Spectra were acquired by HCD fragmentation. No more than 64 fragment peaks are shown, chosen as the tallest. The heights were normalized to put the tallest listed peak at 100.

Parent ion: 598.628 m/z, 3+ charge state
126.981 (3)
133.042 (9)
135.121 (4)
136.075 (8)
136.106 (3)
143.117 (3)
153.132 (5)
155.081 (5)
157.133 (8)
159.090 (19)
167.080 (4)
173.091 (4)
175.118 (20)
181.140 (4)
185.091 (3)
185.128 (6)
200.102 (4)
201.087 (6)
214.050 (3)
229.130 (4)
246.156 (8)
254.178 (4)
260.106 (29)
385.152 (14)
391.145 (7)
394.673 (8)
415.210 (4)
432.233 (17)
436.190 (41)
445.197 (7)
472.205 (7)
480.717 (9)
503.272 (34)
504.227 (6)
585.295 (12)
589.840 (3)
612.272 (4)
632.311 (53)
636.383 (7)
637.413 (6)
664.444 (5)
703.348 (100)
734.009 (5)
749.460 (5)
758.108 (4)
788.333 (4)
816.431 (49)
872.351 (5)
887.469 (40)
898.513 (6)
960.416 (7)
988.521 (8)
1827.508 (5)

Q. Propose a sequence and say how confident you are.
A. VC(cam)MLSNTTAIAEAWAR
Confidence: confident, 99%

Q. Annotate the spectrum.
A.
C(cam) immonium: 133.042
int. TA-H2O: 155.081
int. AI-CO: 157.133
W immonium: 159.090
int. TA: 173.091
y1: 175.118
int. AI: 185.128
int. AE: 201.087
y2-NH3: 229.130
y2: 246.156
b2: 260.106
b3: 391.145
y3-NH3: 415.210
y3: 432.233
y4: 503.272
b4: 504.227
y5: 632.311
y6: 703.348
b7-H2O: 788.333
y7: 816.431
y8: 887.469
b9-H2O: 960.416
y9: 988.521

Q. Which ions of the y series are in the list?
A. y1, y2, y3, y4, y5, y6, y7, y8 and y9.

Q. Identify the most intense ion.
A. Peak m/z 703.348 -> y6: the last 6 residues (AEAWAR), charge 1+.

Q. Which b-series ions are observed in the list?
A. b2, b3 and b4.